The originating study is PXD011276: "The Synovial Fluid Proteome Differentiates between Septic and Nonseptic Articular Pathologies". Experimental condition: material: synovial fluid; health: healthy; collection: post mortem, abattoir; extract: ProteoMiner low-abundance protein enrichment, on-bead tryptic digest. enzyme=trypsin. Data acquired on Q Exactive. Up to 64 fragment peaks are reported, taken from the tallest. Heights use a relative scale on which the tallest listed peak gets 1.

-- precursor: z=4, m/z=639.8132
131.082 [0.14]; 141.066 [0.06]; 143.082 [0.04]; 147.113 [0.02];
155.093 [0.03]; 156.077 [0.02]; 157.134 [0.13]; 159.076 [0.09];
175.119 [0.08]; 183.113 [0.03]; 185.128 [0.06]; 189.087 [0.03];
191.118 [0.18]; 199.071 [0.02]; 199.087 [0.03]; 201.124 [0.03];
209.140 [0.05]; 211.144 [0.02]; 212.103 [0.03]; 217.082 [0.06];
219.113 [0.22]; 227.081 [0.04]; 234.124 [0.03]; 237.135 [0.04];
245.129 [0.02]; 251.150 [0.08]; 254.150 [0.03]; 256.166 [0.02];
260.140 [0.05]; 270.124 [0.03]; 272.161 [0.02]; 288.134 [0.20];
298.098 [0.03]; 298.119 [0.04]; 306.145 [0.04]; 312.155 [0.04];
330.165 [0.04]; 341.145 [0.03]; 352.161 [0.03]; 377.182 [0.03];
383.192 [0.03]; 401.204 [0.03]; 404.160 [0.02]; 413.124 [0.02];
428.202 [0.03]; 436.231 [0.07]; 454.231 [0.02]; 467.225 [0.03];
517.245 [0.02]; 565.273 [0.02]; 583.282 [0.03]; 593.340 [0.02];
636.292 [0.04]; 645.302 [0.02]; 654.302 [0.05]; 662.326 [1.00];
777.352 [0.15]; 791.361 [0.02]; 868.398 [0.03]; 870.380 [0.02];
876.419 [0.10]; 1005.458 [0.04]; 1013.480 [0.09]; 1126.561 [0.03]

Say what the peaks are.
175.119 → y(1) +R
436.231 → y(3) +NF
565.273 → y(4) +E
662.326 → y(5) +P
777.352 → y(6) +D
876.419 → y(7) +V
1013.480 → y(8) +H
1126.561 → y(9) +L
159.076 → b(2) +GT
306.145 → b(3) +F
377.182 → b(4) +A
645.302 → y(5)-NH3
141.066 → b(2)-H2O
288.134 → b(3)-H2O
131.082 → a(2)
143.082 → int AA
157.134 → int AL-CO
183.113 → int LS-H2O
185.128 → int AL
189.087 → int SE-CO
191.118 → int FA-CO
199.071 → int SE-H2O
201.124 → int LS
209.140 → int HV-CO
217.082 → int SE
219.113 → int FA
237.135 → int HV
251.150 → int LH
254.150 → int ALS-H2O
256.166 → int AAL
272.161 → int ALS
298.098 → int HC(cam)
312.155 → int VDP
330.165 → int LSE
341.145 → int PEN
352.161 → int HVD
401.204 → int ALSE
404.160 → int C(cam)DK
413.124 → int HC(cam)D
467.225 → int SELH
517.245 → int C(cam)DKL

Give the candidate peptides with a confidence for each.
GTFAALSELHC(cam)DKLHVDPENFR [0.99]